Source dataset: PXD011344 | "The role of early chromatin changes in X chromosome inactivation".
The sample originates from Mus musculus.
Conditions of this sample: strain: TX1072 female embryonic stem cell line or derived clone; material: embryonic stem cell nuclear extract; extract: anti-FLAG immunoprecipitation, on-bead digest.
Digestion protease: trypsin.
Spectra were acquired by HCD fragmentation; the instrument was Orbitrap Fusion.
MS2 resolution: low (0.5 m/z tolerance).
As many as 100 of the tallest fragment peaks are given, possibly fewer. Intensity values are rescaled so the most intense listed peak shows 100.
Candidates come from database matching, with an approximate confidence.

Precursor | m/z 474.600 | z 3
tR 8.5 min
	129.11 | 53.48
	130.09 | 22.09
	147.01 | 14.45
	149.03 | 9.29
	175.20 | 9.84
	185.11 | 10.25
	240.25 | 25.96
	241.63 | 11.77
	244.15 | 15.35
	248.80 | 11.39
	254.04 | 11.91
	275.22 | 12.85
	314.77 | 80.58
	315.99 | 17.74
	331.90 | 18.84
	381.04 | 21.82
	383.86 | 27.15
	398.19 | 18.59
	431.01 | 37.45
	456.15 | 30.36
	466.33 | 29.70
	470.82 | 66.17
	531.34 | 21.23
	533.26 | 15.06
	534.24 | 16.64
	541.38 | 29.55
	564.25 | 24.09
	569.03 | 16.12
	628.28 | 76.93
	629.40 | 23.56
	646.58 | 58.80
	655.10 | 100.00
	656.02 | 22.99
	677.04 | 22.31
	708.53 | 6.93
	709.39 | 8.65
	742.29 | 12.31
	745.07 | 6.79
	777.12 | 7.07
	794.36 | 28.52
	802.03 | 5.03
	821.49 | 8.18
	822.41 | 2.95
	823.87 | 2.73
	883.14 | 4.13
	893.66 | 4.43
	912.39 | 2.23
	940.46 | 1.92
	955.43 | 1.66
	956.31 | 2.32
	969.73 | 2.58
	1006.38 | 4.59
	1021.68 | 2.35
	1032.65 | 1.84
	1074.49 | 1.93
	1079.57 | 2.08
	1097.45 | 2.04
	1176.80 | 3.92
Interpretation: LPREPSNPDRLK
Reliability: confident, 98%
Modifications: none | Elemental formula: C61H104N20O19 | Calculated monoisotopic mass: 1420.7787 Da | Cleavages seen: 7 of 11 | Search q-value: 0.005 | Protein: Eukaryotic translation initiation factor 4B (Eif4b, Q8BGD9) | Protein's organism: Mus musculus | Observed mass: 1420.778 Da | Residues the ladder does not order: P2-E4, P5-S6, R10-L11
Marked peaks:
129.11 → y1-H2O
147.01 → y1
248.80 → b4^2
314.77 → y5^2
331.90 → b6-H2O^2
398.19 → y3-H2O or b7^2
531.34 → y4
628.28 → y5
629.40 → y5+i
655.10 → y11^2
742.29 → y6
794.36 → b7
1006.38 → b9